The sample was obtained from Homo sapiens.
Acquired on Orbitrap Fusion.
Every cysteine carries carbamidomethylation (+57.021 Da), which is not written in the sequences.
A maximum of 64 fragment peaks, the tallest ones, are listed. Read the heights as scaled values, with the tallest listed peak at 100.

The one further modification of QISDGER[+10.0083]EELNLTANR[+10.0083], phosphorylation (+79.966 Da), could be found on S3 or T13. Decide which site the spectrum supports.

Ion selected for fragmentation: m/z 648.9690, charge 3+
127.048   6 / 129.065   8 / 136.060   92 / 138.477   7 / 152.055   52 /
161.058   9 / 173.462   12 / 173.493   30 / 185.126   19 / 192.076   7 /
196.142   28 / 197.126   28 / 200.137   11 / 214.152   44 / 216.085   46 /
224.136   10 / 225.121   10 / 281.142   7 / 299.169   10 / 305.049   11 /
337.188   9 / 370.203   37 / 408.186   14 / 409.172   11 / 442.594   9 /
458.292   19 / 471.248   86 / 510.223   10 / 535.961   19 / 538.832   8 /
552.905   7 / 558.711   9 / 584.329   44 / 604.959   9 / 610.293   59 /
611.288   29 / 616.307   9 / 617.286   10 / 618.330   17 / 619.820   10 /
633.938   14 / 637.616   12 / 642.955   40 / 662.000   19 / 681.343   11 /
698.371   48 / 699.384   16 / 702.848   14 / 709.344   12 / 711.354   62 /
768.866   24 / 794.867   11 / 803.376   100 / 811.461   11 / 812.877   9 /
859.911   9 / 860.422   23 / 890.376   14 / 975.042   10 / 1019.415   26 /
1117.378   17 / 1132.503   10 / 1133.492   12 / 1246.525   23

The site of modification is S3; the peptide is QIS[+79.9663]DGER[+10.0083]EELNLTANR[+10.0083]. Placement on S3 fits y4+ at 471.248, y6+ at 698.371 and y12++ at 711.354; placement on T13 does not.

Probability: 0.99
Fragment annotation: y1+ 185.13; a2+ 214.15; b2-H2O+ 224.14; b2-NH3+ 225.12; y2+ 299.17; y3+ 370.20; y4+ 471.25; b9-H2O++ 558.71; y5+ 584.33; precursor-H3PO4+++ 616.31; y10++ 618.33; precursor-H2O+++ 642.96; y6-NH3+ 681.34; y6+ 698.37; y6+ isotope 699.38; y12-NH3++ 702.85; y12++ 711.35; y13++ 768.87; y14-H3PO4++ 803.38; y7+ 811.46; y15-H3PO4++ 859.91; b9-NH3+ 1117.38